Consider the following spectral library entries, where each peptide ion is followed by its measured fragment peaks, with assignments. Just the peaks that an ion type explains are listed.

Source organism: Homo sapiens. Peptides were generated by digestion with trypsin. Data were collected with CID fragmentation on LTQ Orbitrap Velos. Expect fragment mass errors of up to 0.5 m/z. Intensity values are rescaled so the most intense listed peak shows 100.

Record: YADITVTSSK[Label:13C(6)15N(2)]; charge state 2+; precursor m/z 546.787
207.1(25) "a2+"
235.1(21) "b2+"
242.2(3) "y2+"
329.2(7) "y3+"
350.1(40) "b3+"
351.2(7) "b3+ isotope"
430.3(18) "y4+"
431.2(3) "y4+ isotope"
435.2(21) "a4+"
463.2(6) "b4+"
564.3(3) "b5+"
630.3(100) "y6+"
631.2(23) "y6+ isotope"
743.4(24) "y7+"
744.4(6) "y7+ isotope"
840.4(4) "y8-H2O+"
858.4(100) "y8+"
859.4(35) "y8+ isotope"
929.5(14) "y9+"
930.5(8) "y9+ isotope"
Chance of being right: 99%

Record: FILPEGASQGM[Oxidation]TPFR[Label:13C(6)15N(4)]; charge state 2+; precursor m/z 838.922
429.3(3) "y3+"
530.3(4) "y4+"
643.5(14) "y12-H2O++"
652.4(100) "y12++"
709.0(35) "y13++"
728.4(2) "b7+"
734.3(14) "y6+"
735.4(3) "y6+ isotope"
932.3(2) "y8-NH3+"
943.5(3) "b9+"
949.4(14) "y8+"
950.4(8) "y8+ isotope"
1077.4(11) "y10+"
1078.5(9) "y10+ isotope"
1147.5(2) "b11+"
1303.5(18) "y12+"
1304.6(14) "y12+ isotope"
1416.6(3) "y13+"
Chance of being right: 99%

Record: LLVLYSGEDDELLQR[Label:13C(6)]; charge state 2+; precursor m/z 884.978
326.3(12) "b3+"
422.3(13) "y3+"
439.4(6) "b4+"
535.3(12) "y4+"
536.3(4) "y4+ isotope"
602.3(7) "b5+"
664.4(14) "y5+"
689.4(7) "b6+"
722.5(9) "y12++"
746.4(4) "b7+"
779.4(12) "y6+"
780.4(7) "y6+ isotope"
894.4(12) "y7+"
895.5(5) "y7+ isotope"
990.4(5) "b9+"
1005.5(5) "y8-H2O+"
1023.4(22) "y8+"
1062.4(4) "y9-H2O+"
1080.4(78) "y9+"
1081.4(32) "y9+ isotope"
1105.4(5) "b10+"
1149.5(6) "y10-H2O+"
1167.5(100) "y10+"
1168.4(43) "y10+ isotope"
1234.6(4) "b11+"
1312.5(11) "y11-H2O+"
1330.5(59) "y11+"
1331.5(25) "y11+ isotope"
1347.6(5) "b12+"
1442.7(4) "b13-H2O+"
1443.7(19) "y12+"
1444.6(10) "y12+ isotope"
1460.7(4) "b13+"
1542.6(6) "y13+"
1588.8(5) "b14+"
1589.7(4) "b14+ isotope"
Chance of being right: 99%

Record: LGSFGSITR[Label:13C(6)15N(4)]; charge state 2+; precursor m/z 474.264
171.1(6) "b2+"
240.1(5) "b3-H2O+"
258.2(10) "b3+"
286.2(9) "y2+"
380.1(100) "y7-H2O++"
387.2(10) "b4-H2O+"
405.2(4) "b4+"
418.2(31) "y8++"
486.3(48) "y4+"
487.2(7) "y4+ isotope"
543.2(99) "y5+"
544.2(21) "y5+ isotope"
690.3(34) "y6+"
691.4(12) "y6+ isotope"
777.4(25) "y7+"
778.4(7) "y7+ isotope"
834.4(21) "y8+"
835.4(14) "y8+ isotope"
Chance of being right: 99%

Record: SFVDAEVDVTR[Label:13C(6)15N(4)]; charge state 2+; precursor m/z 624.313
207.1(45) "a2+"
235.1(27) "b2+"
286.2(16) "y2+"
334.2(11) "b3+"
385.3(17) "y3+"
449.2(13) "b4+"
500.2(70) "y4+"
501.2(10) "y4+ isotope"
502.2(17) "b5-H2O+"
520.1(16) "b5+"
599.3(62) "y5+"
631.2(15) "b6-H2O+"
649.3(18) "b6+"
728.4(100) "y6+"
729.5(42) "y6+ isotope"
748.3(22) "b7+"
749.3(12) "b7+ isotope"
799.4(62) "y7+"
800.4(20) "y7+ isotope"
863.4(10) "b8+"
896.4(9) "y8-H2O+"
914.4(98) "y8+"
915.4(35) "y8+ isotope"
962.4(12) "b9+"
1013.4(75) "y9+"
1014.4(40) "y9+ isotope"
Chance of being right: 99%

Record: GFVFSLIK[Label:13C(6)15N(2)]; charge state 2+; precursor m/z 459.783
155.2(2) "y1+"
177.0(32) "a2+"
205.0(29) "b2+"
304.1(19) "b3+"
357.9(18) "y6++"
381.4(5) "y3+"
382.3(2) "y3+ isotope"
431.3(10) "y7++"
468.3(17) "y4+"
469.4(2) "y4+ isotope"
538.2(2) "b5+"
615.3(92) "y5+"
616.3(18) "y5+ isotope"
633.3(2) "b6-H2O+"
651.4(5) "b6+"
652.4(2) "b6+ isotope"
714.4(100) "y6+"
715.4(25) "y6+ isotope"
764.3(6) "b7+"
765.4(2) "b7+ isotope"
Chance of being right: 99%